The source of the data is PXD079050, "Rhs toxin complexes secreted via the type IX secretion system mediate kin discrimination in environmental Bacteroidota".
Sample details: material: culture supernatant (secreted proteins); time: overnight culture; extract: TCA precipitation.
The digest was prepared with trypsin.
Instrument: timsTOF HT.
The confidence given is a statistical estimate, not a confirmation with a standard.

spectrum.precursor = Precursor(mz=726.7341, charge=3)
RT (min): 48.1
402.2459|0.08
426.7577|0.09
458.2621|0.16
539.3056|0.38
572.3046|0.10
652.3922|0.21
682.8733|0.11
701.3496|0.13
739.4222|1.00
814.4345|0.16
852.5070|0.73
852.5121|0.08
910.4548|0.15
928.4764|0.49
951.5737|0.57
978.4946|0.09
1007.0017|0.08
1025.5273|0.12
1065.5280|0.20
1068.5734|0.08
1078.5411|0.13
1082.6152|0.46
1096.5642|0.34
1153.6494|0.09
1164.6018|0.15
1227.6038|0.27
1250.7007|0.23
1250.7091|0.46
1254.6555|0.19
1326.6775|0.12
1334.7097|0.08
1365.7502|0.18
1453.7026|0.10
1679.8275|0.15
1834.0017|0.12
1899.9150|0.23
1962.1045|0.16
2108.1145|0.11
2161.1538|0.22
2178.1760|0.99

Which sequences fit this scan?
* TDKINELNPAMVISLHINR 99%

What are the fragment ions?
y6 = 739.4222; p = 2178.1760; y7 = 852.5070; y8 = 951.5737; b8 = 928.4764; y9 = 1082.6152; y4 = 539.3056; b10 = 1096.5642; b11 = 1227.6038; y11 = 1250.7007; y5 = 652.3922; y17 = 1962.1045; b4 = 458.2621; b7 = 814.4345; b6 = 701.3496; b9 = 1025.5273; b12 = 1326.6775; y16 = 1834.0017; y12 2+ = 682.8733; b5 = 572.3046; y10 = 1153.6494; y7 2+ = 426.7577; a10 = 1068.5734; y3 = 402.2459

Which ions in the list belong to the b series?
b4, b5, b6, b7, b8, b9, b10, b11 and b12.